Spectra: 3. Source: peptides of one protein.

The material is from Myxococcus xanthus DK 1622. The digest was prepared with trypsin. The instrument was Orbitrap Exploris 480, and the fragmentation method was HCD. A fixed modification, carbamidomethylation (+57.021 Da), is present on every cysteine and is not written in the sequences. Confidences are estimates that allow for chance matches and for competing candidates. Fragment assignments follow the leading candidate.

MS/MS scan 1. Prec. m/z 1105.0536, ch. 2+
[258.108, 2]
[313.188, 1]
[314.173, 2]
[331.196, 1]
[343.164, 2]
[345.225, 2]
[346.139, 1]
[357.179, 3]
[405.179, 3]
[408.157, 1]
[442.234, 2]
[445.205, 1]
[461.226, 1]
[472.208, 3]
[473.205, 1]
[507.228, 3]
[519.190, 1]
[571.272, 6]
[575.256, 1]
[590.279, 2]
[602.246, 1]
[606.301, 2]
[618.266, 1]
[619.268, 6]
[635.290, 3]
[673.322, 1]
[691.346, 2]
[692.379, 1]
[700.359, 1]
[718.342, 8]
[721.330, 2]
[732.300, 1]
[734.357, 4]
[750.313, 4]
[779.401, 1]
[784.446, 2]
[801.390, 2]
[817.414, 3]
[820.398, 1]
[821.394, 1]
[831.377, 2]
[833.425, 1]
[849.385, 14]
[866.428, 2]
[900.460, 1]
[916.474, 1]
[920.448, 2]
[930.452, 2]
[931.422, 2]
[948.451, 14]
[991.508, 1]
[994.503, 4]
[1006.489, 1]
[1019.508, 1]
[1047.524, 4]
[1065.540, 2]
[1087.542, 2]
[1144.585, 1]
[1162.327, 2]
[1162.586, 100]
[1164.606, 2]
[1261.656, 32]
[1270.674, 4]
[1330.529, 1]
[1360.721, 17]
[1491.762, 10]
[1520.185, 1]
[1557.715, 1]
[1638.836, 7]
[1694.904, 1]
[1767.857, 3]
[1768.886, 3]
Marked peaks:
y3	345.23
y6	692.38
y7	779.40
y8	866.43
y10	994.50
y11	1065.54
y12	1162.59
y13	1261.66
y14	1360.72
y15	1491.76
y16	1638.84
y17	1767.86
b3	314.17
b4	442.23
b5	571.27
b6	718.34
b7	849.39
b8	948.45
b9	1047.52
b10	1144.59
y9-NH3	920.45
b7-H2O	831.38
b8-H2O	930.45
b8-NH3	931.42
QE internal	258.11
DVQ internal	343.16
VQE internal	357.18
QEF internal	405.18
EFM internal	408.16
DVQE internal	472.21
EFMV internal	507.23
Best candidate: VDVQEFMVVPAGASSFAEGLR (confidence 0.99)

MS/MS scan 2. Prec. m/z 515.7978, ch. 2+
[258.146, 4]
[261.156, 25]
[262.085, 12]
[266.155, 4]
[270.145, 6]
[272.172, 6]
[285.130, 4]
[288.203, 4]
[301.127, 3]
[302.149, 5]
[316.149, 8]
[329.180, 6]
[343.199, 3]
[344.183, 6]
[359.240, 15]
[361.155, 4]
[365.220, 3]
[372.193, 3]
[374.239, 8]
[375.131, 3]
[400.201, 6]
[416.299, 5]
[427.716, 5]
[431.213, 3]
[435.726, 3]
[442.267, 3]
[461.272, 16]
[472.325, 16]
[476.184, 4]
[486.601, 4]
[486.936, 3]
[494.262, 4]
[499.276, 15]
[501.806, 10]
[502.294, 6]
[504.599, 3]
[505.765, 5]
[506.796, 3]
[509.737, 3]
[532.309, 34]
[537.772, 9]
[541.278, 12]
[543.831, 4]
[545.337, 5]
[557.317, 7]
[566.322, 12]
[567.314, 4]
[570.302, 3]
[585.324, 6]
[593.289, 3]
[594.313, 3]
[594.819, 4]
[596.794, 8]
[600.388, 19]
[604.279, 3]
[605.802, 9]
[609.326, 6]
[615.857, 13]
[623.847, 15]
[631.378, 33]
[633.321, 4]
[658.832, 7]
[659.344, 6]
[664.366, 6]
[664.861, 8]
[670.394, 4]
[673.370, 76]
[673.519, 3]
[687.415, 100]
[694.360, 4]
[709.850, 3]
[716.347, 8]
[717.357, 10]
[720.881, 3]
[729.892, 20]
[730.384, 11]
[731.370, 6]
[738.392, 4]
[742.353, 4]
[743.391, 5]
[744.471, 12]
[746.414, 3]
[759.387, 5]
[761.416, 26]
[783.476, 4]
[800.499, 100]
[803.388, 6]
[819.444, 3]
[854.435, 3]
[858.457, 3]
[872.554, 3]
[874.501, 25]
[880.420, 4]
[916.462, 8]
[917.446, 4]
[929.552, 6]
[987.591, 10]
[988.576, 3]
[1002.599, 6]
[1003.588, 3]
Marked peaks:
y3	359.24
y4	472.33
y5	600.39
y6	687.42
y7	800.50
y8	929.55
b3	344.18
b4	431.21
y6-NH3	670.39
y7-NH3	783.48
p-H2O++	506.80
ISQ internal	329.18
ISQI internal	442.27
Best candidate: TEISQILAR (confidence 0.98)
Probable co-eluting peptide: AQTCVDKIVASIGGK (3+, m/z 516.28): y3 261.16, y4 374.24, y5 461.27, y6 532.31, y7 631.38, y9 872.55, b8 916.46, y10 987.59

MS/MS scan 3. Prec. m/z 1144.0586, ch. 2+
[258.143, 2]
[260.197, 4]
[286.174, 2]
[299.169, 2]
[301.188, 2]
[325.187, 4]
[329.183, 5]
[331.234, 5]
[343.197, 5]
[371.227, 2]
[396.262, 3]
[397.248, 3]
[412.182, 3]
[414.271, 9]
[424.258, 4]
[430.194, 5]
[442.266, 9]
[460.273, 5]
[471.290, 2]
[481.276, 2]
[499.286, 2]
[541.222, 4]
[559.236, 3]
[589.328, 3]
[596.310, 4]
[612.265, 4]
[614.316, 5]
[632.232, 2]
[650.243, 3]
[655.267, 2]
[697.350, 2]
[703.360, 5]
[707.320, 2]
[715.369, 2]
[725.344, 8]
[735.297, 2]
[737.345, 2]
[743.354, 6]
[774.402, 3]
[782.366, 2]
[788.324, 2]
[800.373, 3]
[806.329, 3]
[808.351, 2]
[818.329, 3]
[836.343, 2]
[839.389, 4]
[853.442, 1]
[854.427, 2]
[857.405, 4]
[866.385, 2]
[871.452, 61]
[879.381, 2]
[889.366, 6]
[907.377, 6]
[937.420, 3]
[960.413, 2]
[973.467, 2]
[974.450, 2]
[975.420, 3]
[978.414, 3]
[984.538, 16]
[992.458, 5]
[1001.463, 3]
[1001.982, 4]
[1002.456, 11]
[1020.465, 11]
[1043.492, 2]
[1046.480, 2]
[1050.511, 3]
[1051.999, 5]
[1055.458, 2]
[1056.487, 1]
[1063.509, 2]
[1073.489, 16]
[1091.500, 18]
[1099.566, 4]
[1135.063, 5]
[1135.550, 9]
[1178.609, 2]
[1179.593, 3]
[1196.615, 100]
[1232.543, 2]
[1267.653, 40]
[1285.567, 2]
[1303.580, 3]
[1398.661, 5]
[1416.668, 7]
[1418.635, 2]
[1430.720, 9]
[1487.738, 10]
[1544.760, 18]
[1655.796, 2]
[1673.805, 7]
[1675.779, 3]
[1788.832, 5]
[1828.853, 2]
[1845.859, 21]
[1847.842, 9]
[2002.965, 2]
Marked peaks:
y2	260.20
y3	331.23
y4	460.27
y5	589.33
y6	703.36
y7	774.40
y8	871.45
y9	984.54
y10	1099.57
y11	1196.62
y12	1267.65
y13	1430.72
y14	1487.74
y15	1544.76
y16	1673.81
y17	1788.83
y18	1845.86
y20++	1001.46
y21++	1052.00
b3	286.17
b4	343.20
b5	442.27
b6	499.29
b7	614.32
b8	743.35
b9	800.37
b10	857.41
b11	1020.47
b12	1091.50
b14	1303.58
b15	1416.67
y8-H2O	853.44
y8-NH3	854.43
y11-H2O	1178.61
y11-NH3	1179.59
y16-H2O	1655.80
y20-H2O++	992.46
y21-NH3++	1043.49
b4-H2O	325.19
b5-H2O	424.26
b6-H2O	481.28
b7-H2O	596.31
b8-H2O	725.34
b9-H2O	782.37
b10-H2O	839.39
b11-H2O	1002.46
b12-H2O	1073.49
b14-H2O	1285.57
b15-H2O	1398.66
a5	414.27
a6	471.29
a12	1063.51
p-H2O++	1135.06
p-NH3++	1135.55
TGV internal	258.14
ATGV internal	329.18
PANE internal	412.18
PANEE internal	541.22
PANEEA internal	612.27
Best candidate: LATGVGDEGGYAPDLPANEEALK (confidence 0.99)

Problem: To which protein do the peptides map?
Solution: Enolase (eno, Q1D401).

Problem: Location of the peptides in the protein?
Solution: TEISQILAR (2-10), VDVQEFMVVPAGASSFAEGLR (160-180), LATGVGDEGGYAPDLPANEEALK (198-220).

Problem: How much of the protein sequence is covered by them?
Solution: covered=53; length=432 residues; coverage=12%